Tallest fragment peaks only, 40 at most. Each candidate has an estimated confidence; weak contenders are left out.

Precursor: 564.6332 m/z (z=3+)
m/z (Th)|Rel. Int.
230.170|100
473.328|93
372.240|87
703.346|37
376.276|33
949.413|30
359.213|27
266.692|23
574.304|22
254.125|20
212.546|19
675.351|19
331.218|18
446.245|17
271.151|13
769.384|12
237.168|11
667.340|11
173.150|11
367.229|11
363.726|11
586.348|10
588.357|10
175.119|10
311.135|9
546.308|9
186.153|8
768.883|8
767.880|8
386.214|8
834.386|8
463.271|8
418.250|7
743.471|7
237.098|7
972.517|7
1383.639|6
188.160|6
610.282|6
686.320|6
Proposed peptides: {"[TMT6plex]-ESQEMDNRPK[TMT6plex]": "confident"}
Mods: a TMT 6/10/11-plex tag on the N-terminus and a TMT 6/10/11-plex tag on K10 | Theoretical neutral mass: 1690.8714 Da | Precursor error: +3.8 ppm | Share of listed intensity explained: 75% | Backbone bonds with an ion: 8 of 9 | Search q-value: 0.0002 | Measured neutral mass: 1690.878 Da | Order taken from the database: N7-R8
Annotation: 230.170 cleaved tag, 473.328 y2, 372.240 y4²⁺, 703.346 b4, 376.276 y1, 949.413 b6, 359.213 b1, 574.304 b3, 675.351 a4, 331.218 a1, 446.245 b2, 271.151 int(NR), 237.168 y2²⁺, 667.340 y9²⁺, 363.726 y4-NH3²⁺, 546.308 a3, 834.386 b5, 418.250 a2, 743.471 y4, 972.517 y6-NH3, 610.282 b8²⁺, 686.320 b4-NH3

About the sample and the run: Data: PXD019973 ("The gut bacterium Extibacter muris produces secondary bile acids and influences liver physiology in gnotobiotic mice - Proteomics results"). Sample organism: Mus musculus. Experimental condition: material: liver. The digestion used trypsin. Instrument = Q Exactive HF.